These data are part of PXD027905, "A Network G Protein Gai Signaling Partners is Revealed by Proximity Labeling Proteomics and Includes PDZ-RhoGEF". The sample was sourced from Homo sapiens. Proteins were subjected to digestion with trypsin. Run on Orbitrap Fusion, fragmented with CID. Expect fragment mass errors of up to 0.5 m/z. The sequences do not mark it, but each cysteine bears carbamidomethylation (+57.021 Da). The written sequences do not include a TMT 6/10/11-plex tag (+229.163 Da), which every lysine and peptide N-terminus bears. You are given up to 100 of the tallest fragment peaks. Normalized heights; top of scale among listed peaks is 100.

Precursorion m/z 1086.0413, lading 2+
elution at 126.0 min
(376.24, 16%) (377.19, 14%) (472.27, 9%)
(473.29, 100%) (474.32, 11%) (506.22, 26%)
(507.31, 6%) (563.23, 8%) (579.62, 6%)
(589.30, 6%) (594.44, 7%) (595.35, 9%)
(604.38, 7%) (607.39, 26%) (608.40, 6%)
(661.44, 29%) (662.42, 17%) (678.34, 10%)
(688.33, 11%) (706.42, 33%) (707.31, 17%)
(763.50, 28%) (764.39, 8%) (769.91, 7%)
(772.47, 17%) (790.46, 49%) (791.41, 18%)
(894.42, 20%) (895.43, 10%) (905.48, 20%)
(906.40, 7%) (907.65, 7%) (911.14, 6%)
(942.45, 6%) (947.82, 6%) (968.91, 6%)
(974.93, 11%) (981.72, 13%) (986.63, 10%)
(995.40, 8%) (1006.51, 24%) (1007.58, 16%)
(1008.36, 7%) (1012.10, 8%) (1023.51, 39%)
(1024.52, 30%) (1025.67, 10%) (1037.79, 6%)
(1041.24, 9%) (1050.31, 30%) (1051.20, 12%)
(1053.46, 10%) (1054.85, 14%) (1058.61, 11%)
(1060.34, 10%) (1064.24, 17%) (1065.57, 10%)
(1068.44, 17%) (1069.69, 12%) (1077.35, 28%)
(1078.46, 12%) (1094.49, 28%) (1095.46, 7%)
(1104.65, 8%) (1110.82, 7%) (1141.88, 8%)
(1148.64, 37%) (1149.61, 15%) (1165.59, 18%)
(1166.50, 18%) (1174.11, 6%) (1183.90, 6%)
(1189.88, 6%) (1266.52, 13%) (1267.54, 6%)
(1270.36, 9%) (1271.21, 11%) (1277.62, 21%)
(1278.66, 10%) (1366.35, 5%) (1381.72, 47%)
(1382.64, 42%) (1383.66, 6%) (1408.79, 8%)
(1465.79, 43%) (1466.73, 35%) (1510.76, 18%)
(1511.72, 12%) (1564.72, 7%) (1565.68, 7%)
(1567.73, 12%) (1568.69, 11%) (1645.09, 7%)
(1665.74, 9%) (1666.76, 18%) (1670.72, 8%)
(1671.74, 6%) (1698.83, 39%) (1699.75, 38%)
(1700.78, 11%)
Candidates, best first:
* FETVGMEAATDEGMPK [99%]
Molecular formula: C88[13C]8H153N19[15N]2O31S2
Calculated monoisotopic mass: 2170.0692 Da
Intensity explained: 70%
Cleavages seen: 14 of 15
Measured neutral mass: 2170.068 Da
Assignments: 376.24 [y1+]; 473.29 [y2+]; 604.38 [y3+]; 661.44 [y4+]; 790.46 [y5+]; 905.48 [y6+]; 1006.51 [y7+]; 1148.64 [y9+]; 1277.62 [y10+]; 1408.79 [y11+]; 1465.79 [y12+]; 1564.72 [y13+]; 1665.74 [y14+]; 506.22 [b2+]; 607.39 [b3+]; 706.42 [b4+]; 763.50 [b5+]; 894.42 [b6+]; 1023.51 [b7+]; 1094.49 [b8+]; 1165.59 [b9+]; 1266.52 [b10+]; 1381.72 [b11+]; 1510.76 [b12+]; 1567.73 [b13+]; 1698.83 [b14+]; 772.47 [y5-H2O+]; 589.30 [b3-H2O+]; 688.33 [b4-H2O+]; 678.34 [a4+]; 1670.72 [a14+]; 1077.35 [p-H2O++]; 474.32 [y2+ iso1]; 507.31 [b2+ iso1]; 608.40 [b3+ iso1]; 707.31 [b4+ iso1]; 764.39 [b5+ iso1]; 791.41 [y5+ iso1]; 895.43 [b6+ iso1]; 906.40 [y6+ iso1]; 1007.58 [y7+ iso1]; 1024.52 [b7+ iso1]; 1095.46 [b8+ iso1]; 1149.61 [y9+ iso1]; 1267.54 [b10+ iso1]; 1278.66 [y10+ iso1]; 1382.64 [b11+ iso1]; 1466.73 [y12+ iso1]; 1511.72 [b12+ iso1]; 1565.68 [y13+ iso1]; 1568.69 [b13+ iso1]; 1699.75 [b14+ iso1]